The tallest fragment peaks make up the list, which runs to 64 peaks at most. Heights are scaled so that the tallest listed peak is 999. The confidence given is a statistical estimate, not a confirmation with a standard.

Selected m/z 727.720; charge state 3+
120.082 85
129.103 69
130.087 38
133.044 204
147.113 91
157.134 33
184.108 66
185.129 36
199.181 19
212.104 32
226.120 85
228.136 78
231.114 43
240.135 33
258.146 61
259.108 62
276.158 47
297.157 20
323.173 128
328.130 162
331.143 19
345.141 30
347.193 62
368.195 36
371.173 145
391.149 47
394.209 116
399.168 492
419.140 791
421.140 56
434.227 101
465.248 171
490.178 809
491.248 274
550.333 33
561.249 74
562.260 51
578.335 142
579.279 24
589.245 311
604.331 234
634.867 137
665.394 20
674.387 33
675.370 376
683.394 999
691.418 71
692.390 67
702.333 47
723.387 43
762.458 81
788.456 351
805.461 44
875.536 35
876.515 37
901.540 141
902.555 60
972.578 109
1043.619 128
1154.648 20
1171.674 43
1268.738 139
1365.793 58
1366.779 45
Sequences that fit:
1. [-17.0265]-QFC[+57.0215]AVINPPQAAILAIGSAEK | 99%
Calculated mass: 2180.1300 Da; Bonds covered: 19 of 20; Stretches of unproven order: Q1-F2
Peak identities:
120.082 85 immonium F
129.103 69 y1-H2O
130.087 38 y1-NH3
133.044 204 immonium C(cam)
147.113 91 y1
157.134 33 int AI-CO
184.108 66 int NP-CO
185.129 36 int AI
199.181 19 ?
212.104 32 int NP
226.120 85 int PQ
228.136 78 int IN
231.114 43 a2
240.135 33 ?
258.146 61 y2-H2O
259.108 62 b2
276.158 47 y2
297.157 20 int PQA
323.173 128 int PPQ
328.130 162 ?
331.143 19 int C[+57.0215]AV
345.141 30 int GSAE
347.193 62 y3
368.195 36 int PQAA
371.173 145 ?
391.149 47 a3
394.209 116 int PPQA
399.168 492 ?
419.140 791 b3
421.140 56 ?
434.227 101 y4
465.248 171 int PPQAA
490.178 809 b4
491.248 274 y5
550.333 33 ?
561.249 74 a5
562.260 51 ?
578.335 142 int PPQAAI
579.279 24 ?
589.245 311 b5
604.331 234 y6
634.867 137 y13^2
665.394 20 ?
674.387 33 y14-H2O^2
675.370 376 y7
683.394 999 y14^2
691.418 71 ?
692.390 67 ?
702.333 47 b6
723.387 43 ?
762.458 81 ?
788.456 351 y8
805.461 44 ?
875.536 35 ?
876.515 37 ?
901.540 141 y9
902.555 60 ?
972.578 109 y10
1043.619 128 y11
1154.648 20 y12-NH3
1171.674 43 y12
1268.738 139 y13
1365.793 58 y14
1366.779 45 ?

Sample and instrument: Taxon: Arabidopsis thaliana. Experimental condition: strain: Col-0; genotype: wild type; material: seedlings (cotyledons); treatment: none (no lincomycin); time: 6 days after sowing; extract: soluble protein fraction. The digest was prepared with trypsin. Measurements were performed with Q Exactive as the instrument.